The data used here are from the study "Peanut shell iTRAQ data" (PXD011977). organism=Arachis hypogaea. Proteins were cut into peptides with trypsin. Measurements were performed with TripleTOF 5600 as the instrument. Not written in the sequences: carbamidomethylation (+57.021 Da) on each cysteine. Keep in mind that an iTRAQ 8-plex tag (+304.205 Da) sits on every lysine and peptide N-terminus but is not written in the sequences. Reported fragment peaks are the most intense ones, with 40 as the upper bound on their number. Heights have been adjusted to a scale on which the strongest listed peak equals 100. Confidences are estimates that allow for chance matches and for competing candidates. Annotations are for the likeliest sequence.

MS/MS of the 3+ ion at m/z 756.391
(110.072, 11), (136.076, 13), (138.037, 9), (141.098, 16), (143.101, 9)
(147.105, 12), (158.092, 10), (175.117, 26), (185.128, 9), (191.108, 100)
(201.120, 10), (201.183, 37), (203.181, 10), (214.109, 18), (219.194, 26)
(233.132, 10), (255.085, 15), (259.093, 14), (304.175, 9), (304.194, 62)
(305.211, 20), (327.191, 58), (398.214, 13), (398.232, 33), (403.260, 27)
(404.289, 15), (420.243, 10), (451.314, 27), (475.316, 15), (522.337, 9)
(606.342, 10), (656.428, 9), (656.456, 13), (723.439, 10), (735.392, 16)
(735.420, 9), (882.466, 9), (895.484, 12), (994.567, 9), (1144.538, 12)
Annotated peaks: 451.31 -> y(1); 404.29 -> b(1); 475.32 -> b(2); 735.39 -> b(4); 882.47 -> b(5); 305.21 -> intact tag
Best hit: VAMEFFDLSDASQAK (probable, 90%)
Molecular formula: C87[13C]14H159N23[15N]2O31S
Calculated mass: 2266.1765 Da
Cleavages seen: 5 of 14
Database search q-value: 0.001
Measured neutral mass: 2266.151 Da
Stretches of unproven order: M3-E4, F6-A14